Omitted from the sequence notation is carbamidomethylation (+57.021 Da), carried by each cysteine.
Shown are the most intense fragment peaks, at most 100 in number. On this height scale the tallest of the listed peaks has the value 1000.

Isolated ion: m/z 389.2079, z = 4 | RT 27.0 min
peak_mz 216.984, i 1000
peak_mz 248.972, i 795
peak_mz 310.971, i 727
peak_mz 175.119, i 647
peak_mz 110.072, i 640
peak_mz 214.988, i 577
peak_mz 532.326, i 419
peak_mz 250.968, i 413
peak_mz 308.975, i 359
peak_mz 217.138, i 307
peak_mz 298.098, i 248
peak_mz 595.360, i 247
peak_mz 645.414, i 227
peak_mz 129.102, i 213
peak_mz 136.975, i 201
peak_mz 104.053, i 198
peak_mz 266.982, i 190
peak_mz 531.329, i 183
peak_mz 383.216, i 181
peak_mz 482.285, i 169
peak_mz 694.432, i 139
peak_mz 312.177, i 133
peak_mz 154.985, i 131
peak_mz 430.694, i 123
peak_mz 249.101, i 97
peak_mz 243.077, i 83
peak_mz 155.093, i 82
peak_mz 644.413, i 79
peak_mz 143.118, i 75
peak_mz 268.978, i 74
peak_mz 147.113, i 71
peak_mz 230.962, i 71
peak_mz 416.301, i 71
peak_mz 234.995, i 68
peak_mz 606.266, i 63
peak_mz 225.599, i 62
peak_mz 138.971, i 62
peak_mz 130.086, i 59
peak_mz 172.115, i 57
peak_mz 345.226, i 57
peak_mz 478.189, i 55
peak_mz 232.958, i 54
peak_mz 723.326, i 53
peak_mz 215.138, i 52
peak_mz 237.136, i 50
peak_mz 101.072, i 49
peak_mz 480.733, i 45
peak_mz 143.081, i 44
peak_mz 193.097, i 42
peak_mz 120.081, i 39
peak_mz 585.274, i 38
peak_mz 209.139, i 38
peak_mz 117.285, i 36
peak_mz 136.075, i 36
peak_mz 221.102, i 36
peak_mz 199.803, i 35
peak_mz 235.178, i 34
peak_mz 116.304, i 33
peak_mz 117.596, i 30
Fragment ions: 175.12 [y1]; 312.18 [y2]; 383.22 [y3]; 482.29 [y4]; 595.36 [y5]; 694.43 [y6]; 298.10 [b2]; 723.33 [b6]; 430.69 [b7++]; 478.19 [b4-H2O]; 101.07 [imm Q]; 110.07 [imm H]
Peptide call: HCPTVQHVLVAHR 99%
Modifications: only the fixed ones; Formula: C67H108N24O17S; Calculated monoisotopic mass: 1552.8045 Da; Precursor mass error: -1.3 ppm; Bonds covered: 8 of 12; Taxon: Homo sapiens

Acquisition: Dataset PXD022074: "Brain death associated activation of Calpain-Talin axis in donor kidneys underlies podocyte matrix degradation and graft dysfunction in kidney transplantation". Species: Homo sapiens. Conditions of this sample: run type: fraction series; material: kidney cortex biopsy, pooled; fraction: gel slice 11. Cleavage enzyme: trypsin. For these measurements the instrument was Q Exactive HF.